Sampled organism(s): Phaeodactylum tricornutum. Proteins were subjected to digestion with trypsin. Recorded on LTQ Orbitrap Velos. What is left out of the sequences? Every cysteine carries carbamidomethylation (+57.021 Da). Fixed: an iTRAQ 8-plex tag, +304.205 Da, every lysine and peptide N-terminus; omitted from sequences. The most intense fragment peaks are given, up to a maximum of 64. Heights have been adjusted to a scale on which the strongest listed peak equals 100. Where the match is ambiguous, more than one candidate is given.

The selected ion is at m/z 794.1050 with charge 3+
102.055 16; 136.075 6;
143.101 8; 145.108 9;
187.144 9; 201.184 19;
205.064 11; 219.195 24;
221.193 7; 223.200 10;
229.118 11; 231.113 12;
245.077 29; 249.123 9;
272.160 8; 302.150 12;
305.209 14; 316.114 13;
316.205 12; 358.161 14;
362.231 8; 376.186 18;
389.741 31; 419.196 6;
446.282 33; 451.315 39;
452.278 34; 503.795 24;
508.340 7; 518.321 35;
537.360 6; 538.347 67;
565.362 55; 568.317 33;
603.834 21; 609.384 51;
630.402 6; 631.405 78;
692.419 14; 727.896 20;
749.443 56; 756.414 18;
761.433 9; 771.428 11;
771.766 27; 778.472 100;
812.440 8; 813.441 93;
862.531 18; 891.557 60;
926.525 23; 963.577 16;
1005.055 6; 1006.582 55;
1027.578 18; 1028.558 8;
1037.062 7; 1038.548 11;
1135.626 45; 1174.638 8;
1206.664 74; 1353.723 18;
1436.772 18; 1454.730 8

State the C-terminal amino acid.
Residue: lysine (K).

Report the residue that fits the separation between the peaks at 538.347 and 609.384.
The difference is 71.037, which corresponds to alanine (A), residue mass 71.037.

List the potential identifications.
GGVLFIDEAFTLGM[Oxidation]ASK
ID confidence: 99%

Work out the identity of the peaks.
451.32 [y1], 538.35 [y2], 609.38 [y3], 756.41 [y4], 813.44 [y5], 926.53 [y6], 1027.58 [y7], 1174.64 [y8], 362.23 [b1], 518.32 [b3], 631.41 [b4], 778.47 [b5], 891.56 [b6], 1006.58 [b7], 1135.63 [b8], 1206.66 [b9], 1353.72 [b10], 692.42 [y4-CH4SO], 749.44 [y5-CH4SO], 862.53 [y6-CH4SO], 963.58 [y7-CH4SO], 1436.77 [b11-H2O], 205.06 [GM[Oxidation] internal], 229.12 [ID internal], 231.11 [FT-H2O internal], 245.08 [DE internal], 249.12 [FT internal], 272.16 [TLG internal], 316.11 [DEA internal], 358.16 [IDE internal], 376.19 [FID internal], 419.20 [TLGM[Oxidation] internal], 102.06 [immonium E], 305.21 [intact tag]

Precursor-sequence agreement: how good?
Compared with the calculated m/z (794.1063), the error amounts to -1.6 ppm.

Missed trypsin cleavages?
None present.